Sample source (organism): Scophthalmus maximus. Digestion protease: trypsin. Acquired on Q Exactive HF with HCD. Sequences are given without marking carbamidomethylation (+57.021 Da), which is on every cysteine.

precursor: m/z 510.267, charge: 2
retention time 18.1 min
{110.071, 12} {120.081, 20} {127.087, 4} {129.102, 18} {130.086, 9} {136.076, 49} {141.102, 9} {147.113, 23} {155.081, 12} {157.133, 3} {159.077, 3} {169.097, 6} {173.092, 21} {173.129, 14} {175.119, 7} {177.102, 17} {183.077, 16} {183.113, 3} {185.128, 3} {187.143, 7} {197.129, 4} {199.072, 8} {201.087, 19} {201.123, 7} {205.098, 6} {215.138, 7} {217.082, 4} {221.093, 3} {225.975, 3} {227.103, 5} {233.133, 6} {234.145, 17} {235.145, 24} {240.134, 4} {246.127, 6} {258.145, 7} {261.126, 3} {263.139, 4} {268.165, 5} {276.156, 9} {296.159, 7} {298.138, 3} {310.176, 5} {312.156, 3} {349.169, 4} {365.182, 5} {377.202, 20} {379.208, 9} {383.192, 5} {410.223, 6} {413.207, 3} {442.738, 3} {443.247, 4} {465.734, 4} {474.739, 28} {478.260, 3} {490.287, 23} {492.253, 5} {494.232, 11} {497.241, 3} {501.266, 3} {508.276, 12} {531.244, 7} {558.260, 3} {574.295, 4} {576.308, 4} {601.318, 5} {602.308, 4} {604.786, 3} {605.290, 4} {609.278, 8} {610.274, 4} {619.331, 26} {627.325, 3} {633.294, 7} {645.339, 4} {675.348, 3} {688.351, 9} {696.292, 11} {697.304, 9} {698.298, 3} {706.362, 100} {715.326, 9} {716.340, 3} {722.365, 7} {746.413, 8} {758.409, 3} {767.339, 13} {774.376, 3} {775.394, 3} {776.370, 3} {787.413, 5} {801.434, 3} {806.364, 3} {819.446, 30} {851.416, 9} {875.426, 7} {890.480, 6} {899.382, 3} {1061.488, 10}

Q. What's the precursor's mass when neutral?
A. 1018.519 Da. Working: subtract the proton mass 1.00728 from the m/z, then multiply by 2.

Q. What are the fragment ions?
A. 129.102: y1-H2O, 130.086: y1-NH3, 147.113: y1, 173.092: a2, 183.077: b2-H2O, 201.087: b2, 258.145: y2-H2O, 276.156: y2, 296.159: b3-H2O, 377.202: y3, 383.192: b4-H2O, 410.223: y7(2+), 443.247: internal-LSEL, 490.287: y4, 501.266: precursor-H2O(2+), 601.318: y5-H2O, 602.308: y5-NH3, 619.331: y5, 688.351: y6-H2O, 706.362: y6, 801.434: y7-H2O, 819.446: y7, 890.480: y8

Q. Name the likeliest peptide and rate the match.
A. EALSELTEK
Chance of being right: 0.99
Competing matches: nothing close

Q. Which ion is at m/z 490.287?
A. m/z 490.287 is labelled y4, which refers to the last 4 residues (LTEK), charge 1+.

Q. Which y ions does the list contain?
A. y1, y2, y3, y4, y5, y6, y7 and y8.